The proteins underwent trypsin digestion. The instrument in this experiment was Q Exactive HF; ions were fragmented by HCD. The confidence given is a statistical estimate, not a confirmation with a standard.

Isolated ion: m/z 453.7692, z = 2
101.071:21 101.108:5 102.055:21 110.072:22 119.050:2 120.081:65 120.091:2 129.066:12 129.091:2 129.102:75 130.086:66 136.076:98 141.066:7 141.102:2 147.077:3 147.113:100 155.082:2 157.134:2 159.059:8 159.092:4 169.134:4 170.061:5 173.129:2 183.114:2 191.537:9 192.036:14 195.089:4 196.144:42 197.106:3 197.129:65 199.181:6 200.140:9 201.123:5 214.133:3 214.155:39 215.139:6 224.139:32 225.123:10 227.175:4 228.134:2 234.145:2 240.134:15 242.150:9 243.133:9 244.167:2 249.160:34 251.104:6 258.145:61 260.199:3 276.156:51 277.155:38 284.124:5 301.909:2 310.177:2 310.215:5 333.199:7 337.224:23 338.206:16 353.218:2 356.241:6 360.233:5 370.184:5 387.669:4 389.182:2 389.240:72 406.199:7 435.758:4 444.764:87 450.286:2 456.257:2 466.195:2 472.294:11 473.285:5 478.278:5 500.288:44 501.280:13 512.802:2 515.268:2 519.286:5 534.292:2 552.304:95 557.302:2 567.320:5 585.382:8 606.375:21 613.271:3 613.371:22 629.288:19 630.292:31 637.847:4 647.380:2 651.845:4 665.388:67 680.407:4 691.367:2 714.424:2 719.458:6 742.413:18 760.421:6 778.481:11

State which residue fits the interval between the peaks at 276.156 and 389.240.
With a residue mass of 113.084, leucine or isoleucine (L/I) matches the gap of 113.084.

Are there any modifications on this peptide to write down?
No modifications to list.

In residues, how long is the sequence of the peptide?
A total of 7 residues.

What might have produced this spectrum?
QLLYLEK - 99%

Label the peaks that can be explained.
| m/z | ion |
|---|---|
| 147.113 | y1+ |
| 136.076 | Y immonium |
| 552.304 | y4+ |
| 444.764 | precursor-H2O++ |
| 129.102 | y1-H2O+ |
| 389.240 | y3+ |
| 665.388 | y5+ |
| 130.086 | y1-NH3+ |
| 258.145 | y2-H2O+ |
| 276.156 | y2+ |
| 500.288 | b4-H2O+ |
| 214.155 | a2+ |
| 277.155 | int. LY |
| 249.160 | int. LY-CO |
| 224.139 | b2-H2O+ |
| 337.224 | b3-H2O+ |
| 613.371 | b5-H2O+ |
| 101.071 | a1+ |
| 102.055 | E immonium |
| 742.413 | b6-H2O+ |
| 338.206 | b3-NH3+ |
| 225.123 | b2-NH3+ |
| 242.150 | b2+ |
| 243.133 | int. LE |
| 406.199 | int. YLE |
| 333.199 | y5++ |
| 215.139 | int. LE-CO |
| 199.181 | int. LL-CO |
| 760.421 | b6+ |
| 101.108 | K immonium |
| 227.175 | int. LL |
| 647.380 | y5-H2O+ |
| 534.292 | y4-H2O+ |